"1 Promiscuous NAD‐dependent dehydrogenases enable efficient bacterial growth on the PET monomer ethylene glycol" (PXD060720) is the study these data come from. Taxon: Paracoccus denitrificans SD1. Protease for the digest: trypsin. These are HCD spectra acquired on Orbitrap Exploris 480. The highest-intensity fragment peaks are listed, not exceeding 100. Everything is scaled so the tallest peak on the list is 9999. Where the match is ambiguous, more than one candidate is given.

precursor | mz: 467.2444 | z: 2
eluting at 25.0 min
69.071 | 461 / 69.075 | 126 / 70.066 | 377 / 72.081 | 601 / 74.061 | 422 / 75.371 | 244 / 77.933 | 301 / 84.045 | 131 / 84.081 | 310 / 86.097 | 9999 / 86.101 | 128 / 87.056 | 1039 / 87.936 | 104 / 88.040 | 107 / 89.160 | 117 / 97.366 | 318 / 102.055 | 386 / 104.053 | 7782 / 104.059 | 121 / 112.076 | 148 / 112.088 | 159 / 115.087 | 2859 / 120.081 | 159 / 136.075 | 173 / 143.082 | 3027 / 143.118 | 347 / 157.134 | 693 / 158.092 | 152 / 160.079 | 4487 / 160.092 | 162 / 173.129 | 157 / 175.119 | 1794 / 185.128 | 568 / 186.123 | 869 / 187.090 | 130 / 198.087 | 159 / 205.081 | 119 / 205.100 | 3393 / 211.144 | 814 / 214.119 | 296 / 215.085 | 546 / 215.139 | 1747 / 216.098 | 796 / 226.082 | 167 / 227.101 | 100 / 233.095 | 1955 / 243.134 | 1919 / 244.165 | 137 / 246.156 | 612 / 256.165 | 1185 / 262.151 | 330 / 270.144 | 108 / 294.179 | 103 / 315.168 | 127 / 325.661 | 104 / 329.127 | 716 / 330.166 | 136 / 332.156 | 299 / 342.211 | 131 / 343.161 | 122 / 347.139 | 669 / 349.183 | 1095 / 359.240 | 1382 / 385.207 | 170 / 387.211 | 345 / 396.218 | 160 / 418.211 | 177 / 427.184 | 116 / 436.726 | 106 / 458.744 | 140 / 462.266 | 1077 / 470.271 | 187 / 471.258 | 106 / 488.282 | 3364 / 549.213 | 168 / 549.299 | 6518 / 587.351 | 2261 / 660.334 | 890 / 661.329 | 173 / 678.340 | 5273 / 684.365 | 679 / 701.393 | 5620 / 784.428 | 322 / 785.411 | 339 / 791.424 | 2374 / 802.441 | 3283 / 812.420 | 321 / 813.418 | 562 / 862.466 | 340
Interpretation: MTNVELAR, confident
Calculated monoisotopic mass: 932.4750 Da; Mass error: -0.8 ppm; Source protein: Transcriptional regulator, AsnC family (Pden_2209, A1B457); Residues: 23-30
Identified fragments: 86.097 = imm(L/I); 104.053 = imm(M); 701.393 = y6; 205.100 = a2; 488.282 = y4; 802.441 = y7; 587.351 = y5; 233.095 = b2; 243.134 = int(EL); 175.119 = y1; 215.139 = int(EL-CO); 359.240 = y3; 87.056 = imm(N); 186.123 = int(NV-CO); 216.098 = int(TN); 329.127 = b3-H2O; 157.134 = int(LA-CO); 684.365 = y6-NH3; 347.139 = b3; 246.156 = y2; 72.081 = imm(V); 185.128 = int(LA); 215.085 = b2-H2O; 74.061 = imm(T); 102.055 = imm(E); 785.411 = y7-NH3; 784.428 = y7-H2O; 214.119 = int(NV); 470.271 = y4-H2O; 198.087 = int(TN-H2O); 112.088 = imm(R-NH3); 158.092 = y1-NH3; 84.045 = imm(E-H2O); 342.211 = y3-NH3; 315.168 = int(TNV); 343.161 = int(NVE); 471.258 = y4-NH3; 294.179 = y5++
Probable second peptide in the scan: AALESLSSR (2+, m/z 467.25): 143.082 = b2; 256.165 = b3; 262.151 = y2; 349.183 = y3; 385.207 = b4; 462.266 = y4; 549.299 = y5; 678.340 = y6; 791.424 = y7; 862.466 = y8